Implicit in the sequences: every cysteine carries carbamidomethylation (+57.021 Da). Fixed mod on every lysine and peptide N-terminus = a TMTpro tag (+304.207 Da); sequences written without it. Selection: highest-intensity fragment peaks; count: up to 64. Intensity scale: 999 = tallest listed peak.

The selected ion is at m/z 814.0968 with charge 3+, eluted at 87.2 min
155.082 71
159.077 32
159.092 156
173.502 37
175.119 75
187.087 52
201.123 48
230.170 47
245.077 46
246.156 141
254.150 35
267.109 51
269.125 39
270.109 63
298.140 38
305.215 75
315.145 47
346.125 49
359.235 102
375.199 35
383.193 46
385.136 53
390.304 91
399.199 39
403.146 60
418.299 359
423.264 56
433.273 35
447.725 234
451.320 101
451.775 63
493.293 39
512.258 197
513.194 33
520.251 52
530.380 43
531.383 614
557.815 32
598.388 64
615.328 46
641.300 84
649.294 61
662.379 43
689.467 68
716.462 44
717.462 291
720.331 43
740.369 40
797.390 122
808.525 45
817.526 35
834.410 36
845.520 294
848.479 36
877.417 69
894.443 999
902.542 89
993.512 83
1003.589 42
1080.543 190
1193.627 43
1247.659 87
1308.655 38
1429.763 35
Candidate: ILWQGTEDLSVPGVEHEAR, 0.99
Theoretical neutral mass: 2439.2719 Da | Matched intensity: 81% | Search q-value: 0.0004 | Precursor neutral mass: 2439.269 Da
Fragment ions:
175.119 y1
246.156 y2
375.199 y3
512.258 y4
641.300 y5
740.369 y6
797.390 y7
399.199 y7++
894.443 y8
447.725 y8++
993.512 y9
1080.543 y10
1193.627 y11
1308.655 y12
418.299 b1
531.383 b2
717.462 b3
845.520 b4
902.542 b5
1003.589 b6
1247.659 b8
877.417 y8-NH3
1429.763 b10-H2O
390.304 a1
689.467 a3
817.526 a4
155.082 internal PG
159.077 internal GT
201.123 internal LS
245.077 internal ED
254.150 internal VPG
267.109 internal EH
315.145 internal WQ
346.125 internal TED
383.193 internal PGVE
403.146 internal GTED
520.251 internal PGVEH
649.294 internal PGVEHE
159.092 imm W
305.215 tag ion

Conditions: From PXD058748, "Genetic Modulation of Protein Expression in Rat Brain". The material is from Rattus norvegicus. Conditions of this sample: material: whole brain. Cleaved with trypsin. Instrument = Orbitrap Fusion; fragmentation = HCD.